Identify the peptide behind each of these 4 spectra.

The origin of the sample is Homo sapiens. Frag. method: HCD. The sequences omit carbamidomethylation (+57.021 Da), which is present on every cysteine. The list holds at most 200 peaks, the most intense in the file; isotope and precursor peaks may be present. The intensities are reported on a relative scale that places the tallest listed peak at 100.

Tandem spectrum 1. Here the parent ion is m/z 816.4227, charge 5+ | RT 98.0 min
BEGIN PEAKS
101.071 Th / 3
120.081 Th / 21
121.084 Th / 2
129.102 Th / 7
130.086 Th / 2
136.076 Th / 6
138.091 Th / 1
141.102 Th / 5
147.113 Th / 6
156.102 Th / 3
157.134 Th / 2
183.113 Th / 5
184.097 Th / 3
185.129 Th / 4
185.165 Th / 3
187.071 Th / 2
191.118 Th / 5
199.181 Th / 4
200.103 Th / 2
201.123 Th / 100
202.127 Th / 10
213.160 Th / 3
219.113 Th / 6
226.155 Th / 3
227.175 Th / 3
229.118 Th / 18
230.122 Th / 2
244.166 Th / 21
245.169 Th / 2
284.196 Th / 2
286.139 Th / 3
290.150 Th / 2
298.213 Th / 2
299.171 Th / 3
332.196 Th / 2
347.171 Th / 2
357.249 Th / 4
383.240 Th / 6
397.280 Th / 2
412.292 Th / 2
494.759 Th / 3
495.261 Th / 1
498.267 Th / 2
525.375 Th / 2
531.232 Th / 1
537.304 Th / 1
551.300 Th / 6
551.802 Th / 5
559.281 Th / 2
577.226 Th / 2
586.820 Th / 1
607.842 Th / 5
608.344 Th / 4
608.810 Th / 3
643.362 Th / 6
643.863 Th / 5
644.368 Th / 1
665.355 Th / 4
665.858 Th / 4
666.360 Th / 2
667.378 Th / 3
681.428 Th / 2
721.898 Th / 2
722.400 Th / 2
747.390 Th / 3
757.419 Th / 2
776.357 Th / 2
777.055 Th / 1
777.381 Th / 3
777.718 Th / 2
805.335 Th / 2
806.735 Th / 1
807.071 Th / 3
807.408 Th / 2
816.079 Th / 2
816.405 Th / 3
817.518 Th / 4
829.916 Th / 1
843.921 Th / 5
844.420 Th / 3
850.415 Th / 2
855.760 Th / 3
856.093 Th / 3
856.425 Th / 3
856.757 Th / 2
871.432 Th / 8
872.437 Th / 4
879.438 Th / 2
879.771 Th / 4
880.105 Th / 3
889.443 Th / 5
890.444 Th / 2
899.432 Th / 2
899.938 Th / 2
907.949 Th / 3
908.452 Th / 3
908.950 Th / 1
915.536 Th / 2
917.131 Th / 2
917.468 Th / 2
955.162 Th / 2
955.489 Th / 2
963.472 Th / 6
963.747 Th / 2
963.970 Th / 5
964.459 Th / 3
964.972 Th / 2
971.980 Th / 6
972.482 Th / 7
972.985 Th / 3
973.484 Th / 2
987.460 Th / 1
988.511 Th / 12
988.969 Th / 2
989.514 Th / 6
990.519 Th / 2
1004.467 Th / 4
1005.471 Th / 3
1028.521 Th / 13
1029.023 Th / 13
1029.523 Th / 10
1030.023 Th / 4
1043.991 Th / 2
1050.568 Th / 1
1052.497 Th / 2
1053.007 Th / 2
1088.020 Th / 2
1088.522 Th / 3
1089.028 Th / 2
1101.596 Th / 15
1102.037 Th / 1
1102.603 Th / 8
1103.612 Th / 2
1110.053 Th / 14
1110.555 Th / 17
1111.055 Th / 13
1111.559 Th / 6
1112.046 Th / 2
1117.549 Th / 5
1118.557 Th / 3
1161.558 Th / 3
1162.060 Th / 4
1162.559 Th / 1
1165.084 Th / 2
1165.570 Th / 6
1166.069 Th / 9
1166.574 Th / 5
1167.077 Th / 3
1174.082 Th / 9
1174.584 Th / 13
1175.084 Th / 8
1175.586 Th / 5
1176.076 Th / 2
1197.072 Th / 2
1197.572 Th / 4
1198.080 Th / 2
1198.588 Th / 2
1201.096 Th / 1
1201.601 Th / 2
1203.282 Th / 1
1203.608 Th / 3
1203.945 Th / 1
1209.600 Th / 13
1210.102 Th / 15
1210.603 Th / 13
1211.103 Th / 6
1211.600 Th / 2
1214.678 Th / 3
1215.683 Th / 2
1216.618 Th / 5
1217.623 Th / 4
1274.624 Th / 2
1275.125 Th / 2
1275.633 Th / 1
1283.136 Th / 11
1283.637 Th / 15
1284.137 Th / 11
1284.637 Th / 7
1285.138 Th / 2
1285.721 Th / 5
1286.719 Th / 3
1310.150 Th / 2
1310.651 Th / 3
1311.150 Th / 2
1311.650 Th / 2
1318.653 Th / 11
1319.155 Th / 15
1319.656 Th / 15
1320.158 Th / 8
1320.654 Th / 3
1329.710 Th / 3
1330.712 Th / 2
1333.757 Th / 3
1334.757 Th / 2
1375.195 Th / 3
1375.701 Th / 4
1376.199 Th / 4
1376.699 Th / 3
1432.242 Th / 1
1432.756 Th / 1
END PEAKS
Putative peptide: DLGEENFKALVLIAFAQYLQQCPFEDHVKLVNEVT
Reliability: strong
Monoisotopic mass: 4077.0558 Da
Cleavages seen: 16 of 34
From protein: Albumin (ALB, P02768)
Residues: 37-71
Neutral mass: 4077.077 Da
Order not fixed by the main ion series: D1-L2, E4-F7, K8-A9, C22-T35
Interpreted peaks:
* 843.921 = y14^2
* 907.949 = y15^2
* 971.980 = y16^2
* 1028.521 = y17^2
* 1110.053 = y18^2
* 1174.082 = y19^2
* 1209.600 = y20^2
* 806.735 = y20^3
* 1283.136 = y21^2
* 855.760 = y21^3
* 1318.653 = y22^2
* 879.438 = y22^3
* 1375.195 = y23^2
* 917.131 = y23^3
* 229.118 = b2
* 286.139 = b3
* 805.335 = b7
* 1004.467 = b9
* 1117.549 = b10
* 559.281 = b10^2
* 1216.618 = b11
* 608.810 = b11^2
* 1329.710 = b12
* 665.355 = b12^2
* 721.898 = b13^2
* 757.419 = b14^2
* 899.432 = y15-NH3^2
* 963.472 = y16-NH3^2
* 1165.084 = y19-H2O^2
* 1165.570 = y19-NH3^2
* 1201.096 = y20-NH3^2
* 1274.624 = y21-NH3^2
* 1310.150 = y22-NH3^2
* 987.460 = b9-NH3
* 201.123 = a2
* 157.134 = AL-CO internal
* 185.129 = AL internal
* 185.165 = LV-CO internal
* 187.071 = GE internal
* 191.118 = AF-CO internal
* 199.181 = LI-CO internal
* 200.103 = AQ internal
* 213.160 = LV internal
* 219.113 = AF internal
* 227.175 = LI internal
* 284.196 = ALV internal
* 290.150 = AFA internal
* 298.213 = LIA internal
* 332.196 = IAF internal
* 347.171 = FAQ internal
* 397.280 = ALVL internal
* 412.292 = KALV internal
* 101.071 = Imm-Q
* 120.081 = Imm-F
* 136.076 = Imm-Y
* 121.084 = Imm-F+i
* 202.127 = a2+i
* 230.122 = b2+i
* 665.858 = b12^2+i
* 666.360 = b12^2+2i
* 722.400 = b13^2+i
* 807.071 = y20^3+i
* 807.408 = y20^3+2i
* 844.420 = y14^2+i
* 856.093 = y21^3+i
* 856.425 = y21^3+2i
* 856.757 = y21^3+3i
* 879.771 = y22^3+i
* 880.105 = y22^3+2i
* 899.938 = y15-NH3^2+i
* 908.452 = y15^2+i
* 908.950 = y15^2+2i
* 917.468 = y23^3+i
* 963.970 = y16-NH3^2+i
* 972.482 = y16^2+i
* 972.985 = y16^2+2i
* 973.484 = y16^2+3i
* 1005.471 = b9+i
* 1029.023 = y17^2+i
* 1029.523 = y17^2+2i
* 1030.023 = y17^2+3i
* 1110.555 = y18^2+i
* 1111.055 = y18^2+2i
* 1111.559 = y18^2+3i
* 1118.557 = b10+i
* 1166.069 = y19-NH3^2+i
* 1166.574 = y19-NH3^2+2i
* 1167.077 = y19-NH3^2+3i
* 1174.584 = y19^2+i
* 1175.084 = y19^2+2i
* 1175.586 = y19^2+3i
* 1201.601 = y20-NH3^2+i
* 1210.102 = y20^2+i
* 1210.603 = y20^2+2i
* 1211.103 = y20^2+3i
* 1217.623 = b11+i
* 1275.125 = y21-NH3^2+i
* 1275.633 = y21-NH3^2+2i
* 1283.637 = y21^2+i
* 1284.137 = y21^2+2i
* 1284.637 = y21^2+3i
* 1310.651 = y22-NH3^2+i
* 1311.150 = y22-NH3^2+2i
* 1311.650 = y22-NH3^2+3i
* 1319.155 = y22^2+i
* 1319.656 = y22^2+2i
* 1320.158 = y22^2+3i
* 1330.712 = b12+i
* 1375.701 = y23^2+i
* 1376.199 = y23^2+2i
* 1376.699 = y23^2+3i

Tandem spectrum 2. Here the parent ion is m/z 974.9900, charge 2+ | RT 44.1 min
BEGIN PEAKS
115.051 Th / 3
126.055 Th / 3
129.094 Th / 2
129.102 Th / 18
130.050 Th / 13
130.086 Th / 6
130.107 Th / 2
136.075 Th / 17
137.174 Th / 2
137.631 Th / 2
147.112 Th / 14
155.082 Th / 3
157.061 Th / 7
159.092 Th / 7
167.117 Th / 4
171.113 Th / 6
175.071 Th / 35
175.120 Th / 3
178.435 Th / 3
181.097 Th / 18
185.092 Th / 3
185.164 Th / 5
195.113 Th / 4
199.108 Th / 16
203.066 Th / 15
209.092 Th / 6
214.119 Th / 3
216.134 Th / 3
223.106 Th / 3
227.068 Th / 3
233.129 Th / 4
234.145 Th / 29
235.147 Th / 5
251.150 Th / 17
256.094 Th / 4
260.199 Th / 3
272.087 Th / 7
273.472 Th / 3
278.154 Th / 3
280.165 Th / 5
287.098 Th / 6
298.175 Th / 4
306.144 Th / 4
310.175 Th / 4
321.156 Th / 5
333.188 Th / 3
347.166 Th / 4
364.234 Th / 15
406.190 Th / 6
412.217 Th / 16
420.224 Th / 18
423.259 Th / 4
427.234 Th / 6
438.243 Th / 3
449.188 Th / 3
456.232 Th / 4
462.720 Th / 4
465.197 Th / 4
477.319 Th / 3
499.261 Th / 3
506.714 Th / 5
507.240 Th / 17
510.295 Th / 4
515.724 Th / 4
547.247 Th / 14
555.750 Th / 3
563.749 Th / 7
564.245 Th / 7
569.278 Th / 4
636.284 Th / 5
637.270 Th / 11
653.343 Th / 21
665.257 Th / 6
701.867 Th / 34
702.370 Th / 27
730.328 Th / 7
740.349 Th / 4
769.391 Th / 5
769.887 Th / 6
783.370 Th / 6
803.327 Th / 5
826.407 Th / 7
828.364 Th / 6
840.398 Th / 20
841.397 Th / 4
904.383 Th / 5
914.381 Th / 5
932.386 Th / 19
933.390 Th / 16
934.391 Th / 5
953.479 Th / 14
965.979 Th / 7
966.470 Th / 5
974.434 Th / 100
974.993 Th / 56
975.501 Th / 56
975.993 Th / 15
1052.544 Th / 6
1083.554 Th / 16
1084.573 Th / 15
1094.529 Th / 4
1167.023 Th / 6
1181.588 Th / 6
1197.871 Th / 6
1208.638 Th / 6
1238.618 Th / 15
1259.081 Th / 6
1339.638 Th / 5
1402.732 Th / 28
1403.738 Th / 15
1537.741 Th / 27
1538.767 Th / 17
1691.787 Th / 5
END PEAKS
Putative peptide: PTVNPTTGEVIGHVAEGDR
Reliability: very strong
Monoisotopic mass: 1947.9650 Da
Cleavages seen: 13 of 18
From protein: Aldehyde dehydrogenase X, mitochondrial (ALDH1B1, P30837)
Residues: 55-73
Neutral mass: 1947.965 Da
Order not fixed by the main ion series: P1-T2, P5-T6, H13-V14, A15-E16, G17-D18
Interpreted peaks:
* 175.120 = y1
* 347.166 = y3
* 547.247 = y5
* 783.370 = y7
* 840.398 = y8
* 953.479 = y9
* 1052.544 = y10
* 1181.588 = y11
* 1238.618 = y12
* 1339.638 = y13
* 1537.741 = y15
* 769.391 = y15^2
* 826.407 = y16^2
* 199.108 = b2
* 298.175 = b3
* 412.217 = b4
* 1402.732 = b14
* 701.867 = b14^2
* 181.097 = b2-H2O
* 280.165 = b3-H2O
* 171.113 = a2
* 965.979 = precursor-H2O^2
* 974.993 = precursor^2
* 702.370 = b14^2+i
* 769.887 = y15^2+i
* 841.397 = y8+i
* 975.501 = precursor^2+i
* 1403.738 = b14+i

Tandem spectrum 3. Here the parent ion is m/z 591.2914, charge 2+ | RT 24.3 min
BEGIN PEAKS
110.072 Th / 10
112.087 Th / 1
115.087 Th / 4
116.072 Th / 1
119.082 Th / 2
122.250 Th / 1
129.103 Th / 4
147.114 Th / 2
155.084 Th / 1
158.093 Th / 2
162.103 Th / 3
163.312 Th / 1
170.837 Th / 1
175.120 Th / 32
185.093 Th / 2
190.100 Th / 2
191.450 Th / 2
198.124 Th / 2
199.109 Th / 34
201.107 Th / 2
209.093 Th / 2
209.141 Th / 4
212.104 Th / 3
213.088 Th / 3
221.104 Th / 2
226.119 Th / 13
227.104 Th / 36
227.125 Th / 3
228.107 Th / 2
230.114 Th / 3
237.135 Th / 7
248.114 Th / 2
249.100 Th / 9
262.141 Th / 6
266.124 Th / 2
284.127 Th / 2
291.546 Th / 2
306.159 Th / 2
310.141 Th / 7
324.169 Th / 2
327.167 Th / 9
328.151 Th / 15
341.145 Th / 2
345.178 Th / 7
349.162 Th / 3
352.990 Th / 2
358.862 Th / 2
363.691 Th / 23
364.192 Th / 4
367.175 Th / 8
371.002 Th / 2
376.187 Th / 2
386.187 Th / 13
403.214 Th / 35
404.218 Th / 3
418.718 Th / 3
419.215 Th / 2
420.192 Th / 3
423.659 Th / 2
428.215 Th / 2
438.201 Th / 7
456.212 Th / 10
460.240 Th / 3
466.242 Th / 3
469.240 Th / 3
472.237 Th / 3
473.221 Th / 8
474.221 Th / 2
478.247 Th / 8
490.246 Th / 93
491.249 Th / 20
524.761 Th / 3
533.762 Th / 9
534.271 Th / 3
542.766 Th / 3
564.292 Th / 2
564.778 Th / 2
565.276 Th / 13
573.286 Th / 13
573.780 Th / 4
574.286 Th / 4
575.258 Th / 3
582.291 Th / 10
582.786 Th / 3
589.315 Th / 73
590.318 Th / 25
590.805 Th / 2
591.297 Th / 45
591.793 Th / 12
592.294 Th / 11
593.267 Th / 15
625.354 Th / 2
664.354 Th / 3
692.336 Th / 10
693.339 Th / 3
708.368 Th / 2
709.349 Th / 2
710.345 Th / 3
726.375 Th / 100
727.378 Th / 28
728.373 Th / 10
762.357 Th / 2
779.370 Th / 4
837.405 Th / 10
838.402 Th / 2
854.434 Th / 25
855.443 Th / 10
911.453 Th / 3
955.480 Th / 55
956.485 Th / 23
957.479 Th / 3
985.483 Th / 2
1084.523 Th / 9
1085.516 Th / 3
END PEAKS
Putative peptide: PQ[+0.9840]TQHVSPMR
Reliability: very strong
Monoisotopic mass: 1180.5659 Da
Cleavages seen: 9 of 9
From protein: Elongation factor 1-delta (EEF1D, P29692)
Residues: 127-136
Neutral mass: 1180.568 Da
Order not fixed by the main ion series: none
Interpreted peaks:
* 175.120 = y1
* 306.159 = y2
* 403.214 = y3
* 490.246 = y4
* 589.315 = y5
* 726.375 = y6
* 363.691 = y6^2
* 854.434 = y7
* 955.480 = y8
* 478.247 = y8^2
* 1084.523 = y9
* 542.766 = y9^2
* 227.104 = b2
* 328.151 = b3
* 456.212 = b4
* 593.267 = b5
* 692.336 = b6
* 779.370 = b7
* 158.093 = y1-NH3
* 386.187 = y3-NH3
* 472.237 = y4-H2O
* 473.221 = y4-NH3
* 708.368 = y6-H2O
* 709.349 = y6-NH3
* 837.405 = y7-NH3
* 418.718 = y7-H2O^2
* 469.240 = y8-H2O^2
* 533.762 = y9-H2O^2
* 209.093 = b2-H2O
* 310.141 = b3-H2O
* 438.201 = b4-H2O
* 575.258 = b5-H2O
* 199.109 = a2
* 428.215 = a4
* 565.276 = a5
* 582.291 = precursor-H2O^2
* 185.093 = SP internal
* 209.141 = HV-CO internal
* 212.104 = TQ-H2O internal
* 230.114 = TQ internal
* 237.135 = HV internal
* 266.124 = QH internal
* 324.169 = HVS internal
* 349.162 = TQH-H2O internal
* 367.175 = TQH internal
* 466.242 = TQHV internal
* 110.072 = Imm-H
* 112.087 = Imm-R-NH3
* 228.107 = b2+i
* 364.192 = y6^2+i
* 404.218 = y3+i
* 419.215 = y7-H2O^2+i
* 474.221 = y4-NH3+i
* 491.249 = y4+i
* 590.318 = y5+i
* 693.339 = b6+i
* 727.378 = y6+i
* 838.402 = y7-NH3+i
* 855.443 = y7+i
* 956.485 = y8+i

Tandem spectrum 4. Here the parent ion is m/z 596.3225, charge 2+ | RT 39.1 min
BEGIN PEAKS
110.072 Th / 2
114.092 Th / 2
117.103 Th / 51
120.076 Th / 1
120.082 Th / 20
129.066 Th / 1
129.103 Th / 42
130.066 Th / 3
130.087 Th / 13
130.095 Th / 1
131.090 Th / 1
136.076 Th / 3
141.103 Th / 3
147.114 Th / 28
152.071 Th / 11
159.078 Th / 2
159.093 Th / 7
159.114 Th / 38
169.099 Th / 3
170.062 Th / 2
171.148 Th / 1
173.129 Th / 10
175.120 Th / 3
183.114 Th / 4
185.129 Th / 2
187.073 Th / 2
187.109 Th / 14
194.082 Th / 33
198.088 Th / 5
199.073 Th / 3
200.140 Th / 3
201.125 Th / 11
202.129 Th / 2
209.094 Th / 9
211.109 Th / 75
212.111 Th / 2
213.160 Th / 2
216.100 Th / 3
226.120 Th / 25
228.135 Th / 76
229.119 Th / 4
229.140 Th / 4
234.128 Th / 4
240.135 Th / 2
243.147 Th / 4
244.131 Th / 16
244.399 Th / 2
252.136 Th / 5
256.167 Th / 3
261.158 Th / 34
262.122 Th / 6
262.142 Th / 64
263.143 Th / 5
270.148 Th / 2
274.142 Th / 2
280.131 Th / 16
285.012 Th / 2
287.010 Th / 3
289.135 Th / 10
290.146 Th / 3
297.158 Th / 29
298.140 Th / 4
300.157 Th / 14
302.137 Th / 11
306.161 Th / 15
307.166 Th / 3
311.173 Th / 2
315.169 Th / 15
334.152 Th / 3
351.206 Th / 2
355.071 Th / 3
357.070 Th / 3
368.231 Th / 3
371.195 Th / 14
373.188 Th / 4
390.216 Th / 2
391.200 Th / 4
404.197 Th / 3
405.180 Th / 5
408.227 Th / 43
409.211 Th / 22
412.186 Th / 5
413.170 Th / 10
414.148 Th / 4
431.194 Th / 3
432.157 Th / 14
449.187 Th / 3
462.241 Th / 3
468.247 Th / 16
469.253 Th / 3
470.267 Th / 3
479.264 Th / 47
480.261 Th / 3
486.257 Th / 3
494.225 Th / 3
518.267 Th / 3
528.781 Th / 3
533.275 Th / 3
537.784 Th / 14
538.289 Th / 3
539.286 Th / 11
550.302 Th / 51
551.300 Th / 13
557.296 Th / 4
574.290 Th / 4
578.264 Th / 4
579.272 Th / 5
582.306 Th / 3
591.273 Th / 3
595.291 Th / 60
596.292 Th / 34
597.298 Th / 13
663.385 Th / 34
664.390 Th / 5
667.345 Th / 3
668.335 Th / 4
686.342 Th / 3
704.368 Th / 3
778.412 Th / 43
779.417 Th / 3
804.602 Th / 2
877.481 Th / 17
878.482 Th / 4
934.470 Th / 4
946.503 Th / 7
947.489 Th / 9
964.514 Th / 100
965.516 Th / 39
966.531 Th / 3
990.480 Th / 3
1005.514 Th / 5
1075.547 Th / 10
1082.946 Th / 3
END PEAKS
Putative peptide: VQSVDIAAFNK
Reliability: very strong
Monoisotopic mass: 1190.6295 Da
Cleavages seen: 9 of 10
From protein: Elongation factor 1-delta (EEF1D, P29692)
Residues: 270-280
Neutral mass: 1190.630 Da
Order not fixed by the main ion series: V1-Q2
Interpreted peaks:
* 147.114 = y1
* 261.158 = y2
* 408.227 = y3
* 479.264 = y4
* 550.302 = y5
* 663.385 = y6
* 778.412 = y7
* 877.481 = y8
* 964.514 = y9
* 228.135 = b2
* 315.169 = b3
* 129.103 = y1-H2O
* 130.087 = y1-NH3
* 243.147 = y2-H2O
* 244.131 = y2-NH3
* 390.216 = y3-H2O
* 391.200 = y3-NH3
* 462.241 = y4-NH3
* 533.275 = y5-NH3
* 946.503 = y9-H2O
* 947.489 = y9-NH3
* 1075.547 = y10-NH3
* 537.784 = y10-H2O^2
* 211.109 = b2-NH3
* 297.158 = b3-H2O
* 298.140 = b3-NH3
* 200.140 = a2
* 159.114 = SV-CO internal
* 169.099 = SV-H2O internal
* 185.129 = IA internal
* 187.109 = SV internal
* 198.088 = QS-H2O internal
* 201.125 = DI-CO internal
* 216.100 = QS internal
* 229.119 = DI internal
* 256.167 = IAA internal
* 262.122 = FN internal
* 300.157 = DIA internal
* 302.137 = SVD internal
* 371.195 = DIAA internal
* 404.197 = AAFN internal
* 120.082 = Imm-F
* 131.090 = y1-NH3+i
* 202.129 = DI-CO internal+i
* 212.111 = b2-NH3+i
* 229.140 = b2+i
* 538.289 = y10-H2O^2+i
* 551.300 = y5+i
* 664.390 = y6+i
* 779.417 = y7+i
* 878.482 = y8+i
* 965.516 = y9+i